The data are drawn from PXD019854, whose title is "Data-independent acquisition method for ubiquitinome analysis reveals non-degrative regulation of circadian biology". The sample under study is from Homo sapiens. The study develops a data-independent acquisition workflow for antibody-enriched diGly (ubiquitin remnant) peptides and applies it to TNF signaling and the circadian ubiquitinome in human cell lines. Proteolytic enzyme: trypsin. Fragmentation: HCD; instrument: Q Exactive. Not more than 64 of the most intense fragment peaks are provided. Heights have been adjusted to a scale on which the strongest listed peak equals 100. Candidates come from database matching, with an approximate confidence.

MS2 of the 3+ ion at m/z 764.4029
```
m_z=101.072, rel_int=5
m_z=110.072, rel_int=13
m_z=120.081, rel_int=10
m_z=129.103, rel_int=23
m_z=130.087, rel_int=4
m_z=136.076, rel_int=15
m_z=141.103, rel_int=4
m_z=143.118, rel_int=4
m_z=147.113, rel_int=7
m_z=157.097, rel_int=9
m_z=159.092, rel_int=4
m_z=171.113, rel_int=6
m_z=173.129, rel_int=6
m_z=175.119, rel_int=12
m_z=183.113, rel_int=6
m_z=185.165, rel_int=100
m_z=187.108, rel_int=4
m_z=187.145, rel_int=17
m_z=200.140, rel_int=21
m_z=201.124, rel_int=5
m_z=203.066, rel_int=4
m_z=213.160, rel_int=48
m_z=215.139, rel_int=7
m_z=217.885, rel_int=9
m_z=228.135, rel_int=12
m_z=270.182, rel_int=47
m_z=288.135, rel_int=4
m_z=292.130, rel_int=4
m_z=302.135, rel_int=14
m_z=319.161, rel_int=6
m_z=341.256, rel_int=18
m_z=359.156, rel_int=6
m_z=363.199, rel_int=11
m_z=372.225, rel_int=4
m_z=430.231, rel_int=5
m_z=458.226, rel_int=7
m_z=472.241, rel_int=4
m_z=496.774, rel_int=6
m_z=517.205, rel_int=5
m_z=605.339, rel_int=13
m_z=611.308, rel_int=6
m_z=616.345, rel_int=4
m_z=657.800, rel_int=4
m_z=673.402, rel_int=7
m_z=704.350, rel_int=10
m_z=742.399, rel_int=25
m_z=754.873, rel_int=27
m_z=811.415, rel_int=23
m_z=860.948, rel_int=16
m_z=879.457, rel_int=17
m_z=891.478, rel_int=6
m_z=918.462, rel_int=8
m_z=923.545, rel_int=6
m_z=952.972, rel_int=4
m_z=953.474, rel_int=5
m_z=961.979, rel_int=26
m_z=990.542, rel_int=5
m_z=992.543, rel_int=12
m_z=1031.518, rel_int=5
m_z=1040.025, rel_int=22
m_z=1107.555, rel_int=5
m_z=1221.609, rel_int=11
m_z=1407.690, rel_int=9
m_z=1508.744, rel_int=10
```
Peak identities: y1+ 175.119 | y3+ 363.199 | y4+ 605.339 | y5+ 742.399 | y6+ 879.457 | y7+ 992.543 | y7++ 496.774 | y9+ 1221.609 | y9++ 611.308 | y10+ 1407.690 | y10++ 704.350 | y11+ 1508.744 | y11++ 754.873 | y12++ 811.415 | y13++ 860.948 | y14++ 918.462 | y15++ 961.979 | y17++ 1040.025 | b2+ 213.160 | b3+ 270.182 | y15-H2O++ 952.972 | y15-NH3++ 953.474 | y17-NH3++ 1031.518 | a2+ 185.165 | int. GV-CO 129.103 | int. LG-CO 143.118 | int. GV 157.097 | int. LG 171.113 | int. VS 187.108 | int. IT-CO 187.145 | int. SD 203.066 | int. IT 215.139 | int. TW 288.135 | int. VSD 302.135 | int. GVSD 359.156 | int. TWND 517.205 | imm(H) 110.072 | imm(W) 159.092
Candidate peptides: {"VLGVSDVITWNDIHHK(gg)TSR": "99%"}
Formula: C100H159N31O31
Monoisotopic mass: 2290.1818 Da
Explained intensity: 76%
Bond coverage: 15 of 18
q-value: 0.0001
Source protein: E3 ubiquitin-protein ligase DTX3L (DTX3L, Q8TDB6)
Residues: 694-712
Taxon: Homo sapiens
Observed mass: 2290.187 Da